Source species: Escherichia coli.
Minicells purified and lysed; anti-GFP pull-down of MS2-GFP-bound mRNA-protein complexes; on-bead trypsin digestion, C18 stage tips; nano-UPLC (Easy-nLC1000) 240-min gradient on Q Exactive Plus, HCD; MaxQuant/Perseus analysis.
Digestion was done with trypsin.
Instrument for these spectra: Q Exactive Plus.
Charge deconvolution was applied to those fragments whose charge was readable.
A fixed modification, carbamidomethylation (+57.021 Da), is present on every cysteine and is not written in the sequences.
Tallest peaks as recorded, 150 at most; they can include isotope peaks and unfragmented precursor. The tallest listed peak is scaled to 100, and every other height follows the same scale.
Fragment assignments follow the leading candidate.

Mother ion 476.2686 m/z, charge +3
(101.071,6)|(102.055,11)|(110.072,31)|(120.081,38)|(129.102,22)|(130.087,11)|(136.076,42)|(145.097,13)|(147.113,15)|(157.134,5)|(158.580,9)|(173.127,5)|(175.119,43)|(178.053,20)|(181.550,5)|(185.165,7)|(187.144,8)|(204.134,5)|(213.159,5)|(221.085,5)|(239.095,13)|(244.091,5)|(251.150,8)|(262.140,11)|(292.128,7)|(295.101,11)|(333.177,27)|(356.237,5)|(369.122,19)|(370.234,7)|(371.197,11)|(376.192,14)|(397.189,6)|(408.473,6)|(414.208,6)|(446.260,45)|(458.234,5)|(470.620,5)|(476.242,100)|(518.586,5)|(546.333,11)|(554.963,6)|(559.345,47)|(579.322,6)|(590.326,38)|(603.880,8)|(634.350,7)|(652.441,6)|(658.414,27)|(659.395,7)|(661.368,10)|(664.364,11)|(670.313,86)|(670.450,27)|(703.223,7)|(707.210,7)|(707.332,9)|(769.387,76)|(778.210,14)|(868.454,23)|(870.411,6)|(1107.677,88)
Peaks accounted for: y(1) = 147.11, y(2) = 262.14, y(3) = 333.18, y(4) = 446.26, y(5) = 559.35, y(6) = 658.41, y(12)²⁺ = 664.36, b(4) = 458.23, b(6) = 670.31, b(7) = 769.39, b(8) = 868.45, y(1)-H2O = 129.10, y(1)-NH3 = 130.09, y(3)-NH3²⁺ = 158.58, b(7)-H2O²⁺ = 376.19
Possible identities:
#1 VSRDPDVVLLADK (confidence 99%)
Modifications: none
Chemical formula: C62H107N17O21
Calculated mass: 1425.7827 Da
Precursor mass error: +0.9 ppm
Bond coverage: 9 of 12
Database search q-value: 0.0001
Neutral mass: 1425.784 Da
Stretches of unproven order: S2-D4, P5-D6